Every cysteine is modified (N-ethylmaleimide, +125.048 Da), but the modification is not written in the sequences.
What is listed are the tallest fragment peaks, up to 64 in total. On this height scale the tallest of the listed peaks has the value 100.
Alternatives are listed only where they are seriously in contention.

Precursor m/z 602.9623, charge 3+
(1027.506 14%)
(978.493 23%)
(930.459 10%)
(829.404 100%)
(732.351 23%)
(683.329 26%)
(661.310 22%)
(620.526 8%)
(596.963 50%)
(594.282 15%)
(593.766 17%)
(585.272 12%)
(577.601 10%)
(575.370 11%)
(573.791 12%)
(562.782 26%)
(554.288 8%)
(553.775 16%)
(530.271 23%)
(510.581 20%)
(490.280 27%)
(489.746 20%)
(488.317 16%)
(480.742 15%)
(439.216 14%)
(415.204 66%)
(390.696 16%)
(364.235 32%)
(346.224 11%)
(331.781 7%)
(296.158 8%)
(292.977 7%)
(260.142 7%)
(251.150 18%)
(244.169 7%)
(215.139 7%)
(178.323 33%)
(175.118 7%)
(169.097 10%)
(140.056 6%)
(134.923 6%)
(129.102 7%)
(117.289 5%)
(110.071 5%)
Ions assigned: 175.118 = y1 | 530.271 = y5 | 661.310 = y6 | 732.351 = y7 | 829.404 = y8 | 415.204 = y8++ | 930.459 = y9 | 1027.506 = y10 | 562.782 = y11++ | 260.142 = b2 | 683.329 = b7 | 390.696 = b8++ | 439.216 = b9++ | 978.493 = b10 | 489.746 = b10++ | 573.791 = b12++ | 553.775 = y11-H2O++ | 480.742 = b10-H2O++ | 596.963 = precursor-H2O+++ | 169.097 = internal PA | 110.071 = immonium H
Best match: MKHGAASPPTPAMGNSPR
Confidence: 0.99
Alternative assignments: none found
Molecular formula: C75H123N25O23S2; Intensity explained: 63%; Order taken from the database: M1-K2, H3-S7, G14-P17

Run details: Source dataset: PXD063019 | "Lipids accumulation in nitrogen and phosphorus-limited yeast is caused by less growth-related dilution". The study's record names Yarrowia lipolytica and Rhodotorula toruloides. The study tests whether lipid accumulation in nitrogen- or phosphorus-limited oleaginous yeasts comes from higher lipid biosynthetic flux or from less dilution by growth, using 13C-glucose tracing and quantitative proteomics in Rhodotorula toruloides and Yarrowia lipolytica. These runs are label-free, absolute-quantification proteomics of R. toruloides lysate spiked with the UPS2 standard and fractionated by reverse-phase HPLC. The sample: strain: IFO0880; material: cells; method: label-free data-dependent acquisition, Orbitrap Fusion Lumos. The proteins underwent trypsin digestion. Acquired with HCD fragmentation.